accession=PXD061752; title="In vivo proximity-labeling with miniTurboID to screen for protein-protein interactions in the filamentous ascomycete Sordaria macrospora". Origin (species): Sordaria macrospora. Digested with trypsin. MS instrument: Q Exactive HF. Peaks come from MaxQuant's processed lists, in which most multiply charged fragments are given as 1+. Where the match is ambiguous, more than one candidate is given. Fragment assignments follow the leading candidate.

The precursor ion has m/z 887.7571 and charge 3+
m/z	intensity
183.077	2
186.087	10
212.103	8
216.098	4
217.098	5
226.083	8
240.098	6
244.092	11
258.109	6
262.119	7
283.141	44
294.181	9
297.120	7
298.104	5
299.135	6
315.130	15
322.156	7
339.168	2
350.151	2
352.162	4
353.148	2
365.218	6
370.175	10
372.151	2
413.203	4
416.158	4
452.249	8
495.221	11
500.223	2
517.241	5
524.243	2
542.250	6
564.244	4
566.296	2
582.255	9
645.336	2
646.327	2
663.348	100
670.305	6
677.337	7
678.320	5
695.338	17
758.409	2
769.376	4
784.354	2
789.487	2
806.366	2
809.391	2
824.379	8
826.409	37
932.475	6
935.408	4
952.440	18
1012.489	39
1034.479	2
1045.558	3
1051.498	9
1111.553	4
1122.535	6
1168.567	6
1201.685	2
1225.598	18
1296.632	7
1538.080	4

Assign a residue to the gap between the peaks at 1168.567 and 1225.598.
It works out to 57.031, which fits glycine (G) (residue mass 57.021).

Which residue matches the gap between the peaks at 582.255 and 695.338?
Peak-to-peak difference 113.083; matches leucine or isoleucine (L/I), residue mass 113.084.

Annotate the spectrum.
294.181: y2
365.218: y3
452.249: y4
566.296: y5
663.348: y6
826.409: y7
1012.489: y8
1111.553: y9
1168.567: y10
1225.598: y11
1296.632: y12
283.141: b3
495.221: b5
582.255: b6
695.338: b7
824.379: b8
952.440: b9
1051.498: b10
1122.535: b11
645.336: y6-H2O
646.327: y6-NH3
809.391: y7-NH3
564.244: b6-H2O
677.337: b7-H2O
678.320: b7-NH3
806.366: b8-H2O
935.408: b9-NH3
1034.479: b10-NH3
186.087: int. AN
212.103: int. NP
216.098: int. NE-CO
226.083: int. NE-H2O
240.098: int. EQ-H2O
244.092: int. NE
258.109: int. EQ
297.120: int. ANE-H2O
299.135: int. PNS
315.130: int. ANE
322.156: int. WY-CO
350.151: int. WY
372.151: int. NEAG
413.203: int. PDSI
517.241: int. PNSAF
670.305: int. PDSIEQ

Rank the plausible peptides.
PANPDSIEQVANEAGGVWYPNSAFK (prob. 0.99)

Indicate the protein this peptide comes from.
Biotin carboxylase (SMACR_09567, A0A8S8ZG96), residues 1930 to 1954.

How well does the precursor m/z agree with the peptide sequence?
Theoretical m/z 887.7575; mass error -0.5 ppm.

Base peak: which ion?
m/z 663.348 is y6: the last 6 residues (PNSAFK), charge 1+.

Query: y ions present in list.
y2, y3, y4, y5, y6, y7, y8, y9, y10, y11 and y12.